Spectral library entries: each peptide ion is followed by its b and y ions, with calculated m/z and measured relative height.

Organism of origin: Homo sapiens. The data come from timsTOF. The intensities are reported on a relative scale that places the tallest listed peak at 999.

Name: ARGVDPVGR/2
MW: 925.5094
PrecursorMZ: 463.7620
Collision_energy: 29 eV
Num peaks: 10
232.140 53 y2
331.209 107 y3
428.262 999 y4
499.262 85 b5
543.289 42 y5
596.315 63 b6
642.357 41 y6
695.383 72 b7
752.405 55 b8
855.480 48 y8

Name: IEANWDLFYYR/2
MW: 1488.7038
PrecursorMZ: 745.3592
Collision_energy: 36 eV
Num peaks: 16
243.134 999 b2
314.171 361 b3
338.182 390 y2
428.214 390 b4
501.246 583 y3
614.293 289 b5
648.314 802 y4
729.320 187 b6
761.398 400 y5
842.404 222 b7
876.425 714 y6
989.473 146 b8
1062.504 450 y7
1176.547 349 y8
1247.584 539 y9
1376.627 168 y10

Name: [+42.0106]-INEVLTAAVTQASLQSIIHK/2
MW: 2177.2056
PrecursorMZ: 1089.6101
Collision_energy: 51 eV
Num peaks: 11
397.256 866 y3
399.187 721 b3
498.256 599 b4
597.372 999 y5
611.340 466 b5
783.425 355 b7
854.462 855 b8
953.530 366 b9
1054.578 322 b10
1225.690 688 y11
1680.964 821 y16

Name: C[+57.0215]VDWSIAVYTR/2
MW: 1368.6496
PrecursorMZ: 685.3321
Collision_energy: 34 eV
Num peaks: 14
260.106 310 b2
276.167 439 y2
375.133 835 b3
439.230 646 y3
538.298 227 y4
561.213 337 b4
609.336 819 y5
648.245 235 b5
722.420 897 y6
761.329 408 b6
809.452 698 y7
832.366 270 b7
995.531 333 y8
1110.558 999 y9

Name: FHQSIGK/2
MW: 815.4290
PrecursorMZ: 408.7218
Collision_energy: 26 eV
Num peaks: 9
285.135 547 b2
317.218 628 y3
404.250 999 y4
413.193 358 b3
500.225 478 b4
532.309 961 y5
613.309 515 b5
669.368 628 y6
670.331 364 b6

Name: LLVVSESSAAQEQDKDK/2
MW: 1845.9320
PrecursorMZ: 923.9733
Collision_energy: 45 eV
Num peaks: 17
227.175 496 b2
326.244 967 b3
390.235 771 y3
425.312 684 b4
505.262 260 y4
641.387 307 b6
728.419 677 b7
762.363 378 y6
886.488 440 b9
890.421 629 y7
961.458 456 y8
1032.496 629 y9
1085.584 999 b11
1119.528 598 y10
1206.560 330 y11
1335.602 291 y12
1521.703 354 y14

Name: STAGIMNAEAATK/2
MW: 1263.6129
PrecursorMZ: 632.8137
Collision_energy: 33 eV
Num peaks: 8
317.146 212 b4
519.277 212 y5
704.357 387 y7
835.398 999 y8
948.482 549 y9
1005.503 612 y10
1076.541 443 y11
1118.515 275 b12

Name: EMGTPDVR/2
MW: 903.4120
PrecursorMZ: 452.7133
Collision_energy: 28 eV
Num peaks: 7
274.187 892 y2
389.214 297 y3
419.159 212 b4
486.267 521 y4
587.315 130 y5
644.336 999 y6
775.377 258 y7

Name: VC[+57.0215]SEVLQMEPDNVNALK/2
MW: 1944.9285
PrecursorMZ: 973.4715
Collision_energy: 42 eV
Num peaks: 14
476.181 999 b4
544.345 737 y5
575.249 555 b5
658.388 878 y6
688.333 979 b6
773.415 383 y7
870.468 504 y8
947.432 565 b8
999.511 797 y9
1076.475 737 b9
1130.551 818 y10
1258.610 646 y11
1371.694 444 y12
1686.837 565 y15

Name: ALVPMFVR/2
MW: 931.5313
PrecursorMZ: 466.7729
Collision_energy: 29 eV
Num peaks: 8
274.187 38 y2
284.197 58 b3
421.256 161 y3
552.296 190 y4
649.349 999 y5
748.417 89 y6
758.427 28 b7
861.502 36 y7

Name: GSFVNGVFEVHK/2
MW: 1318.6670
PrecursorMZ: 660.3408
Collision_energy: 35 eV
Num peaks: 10
284.172 153 y2
391.198 635 b4
562.262 320 b6
659.351 630 y5
661.330 387 b7
758.420 112 y6
808.399 140 b8
815.441 999 y7
929.484 959 y8
1028.552 508 y9

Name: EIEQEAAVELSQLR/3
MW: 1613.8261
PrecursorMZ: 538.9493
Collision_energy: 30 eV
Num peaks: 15
243.134 192 b2
288.203 276 y2
416.262 352 y3
500.235 76 b4
503.294 536 y4
616.378 750 y5
629.278 200 b5
700.315 306 b6
745.420 999 y6
771.352 347 b7
844.489 281 y7
870.420 249 b8
915.526 263 y8
986.563 154 y9
999.463 187 b9

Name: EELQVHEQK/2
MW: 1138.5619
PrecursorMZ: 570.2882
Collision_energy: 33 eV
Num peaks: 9
275.171 455 y2
372.177 550 b3
404.214 677 y3
599.304 793 b5
736.362 370 b6
768.400 201 y6
865.405 999 b7
881.484 333 y7
993.464 380 b8